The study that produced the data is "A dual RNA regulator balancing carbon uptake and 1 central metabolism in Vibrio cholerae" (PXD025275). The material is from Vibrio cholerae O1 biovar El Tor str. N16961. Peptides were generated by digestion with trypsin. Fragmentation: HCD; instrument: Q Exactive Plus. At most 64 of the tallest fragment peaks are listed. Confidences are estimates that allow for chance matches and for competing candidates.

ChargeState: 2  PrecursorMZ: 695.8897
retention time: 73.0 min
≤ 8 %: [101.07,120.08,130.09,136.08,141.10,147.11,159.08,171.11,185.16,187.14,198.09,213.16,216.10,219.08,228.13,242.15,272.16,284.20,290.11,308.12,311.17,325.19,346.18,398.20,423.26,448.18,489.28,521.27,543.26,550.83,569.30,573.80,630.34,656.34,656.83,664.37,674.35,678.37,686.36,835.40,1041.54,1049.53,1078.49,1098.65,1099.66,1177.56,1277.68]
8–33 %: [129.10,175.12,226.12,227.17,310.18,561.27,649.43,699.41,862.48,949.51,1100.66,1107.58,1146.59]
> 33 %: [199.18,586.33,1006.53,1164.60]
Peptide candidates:
- ILGTGSYLPSQVR, secure, 99%
Modifications: none
Calculated mass: 1389.7616 Da
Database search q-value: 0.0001
Source protein: Beta-ketoacyl-[acyl-carrier-protein] synthase III 1 (fabH1, Q9KQH5)
Location: 5-17
Taxon: Vibrio cholerae
Residues the ladder does not order: S10-V12
Annotated peaks: 175.12 [y1]; 489.28 [y4]; 586.33 [y5]; 699.41 [y6]; 862.48 [y7]; 949.51 [y8]; 1006.53 [y9]; 1107.58 [y10]; 1164.60 [y11]; 1277.68 [y12]; 227.17 [b2]; 284.20 [b3]; 569.30 [y5-NH3]; 1146.59 [y11-H2O]; 573.80 [y11-H2O++]; 630.34 [y12-H2O++]; 674.35 [b7-H2O]; 199.18 [a2]; 159.08 [int(GT)]; 171.11 [int(LG)]; 198.09 [int(SQ-H2O)]; 216.10 [int(SQ)]; 228.13 [int(QV)]; 272.16 [int(LGT)]; 290.11 [int(GSY-H2O)]; 308.12 [int(GSY)]; 101.07 [Q immonium]; 136.08 [Y immonium]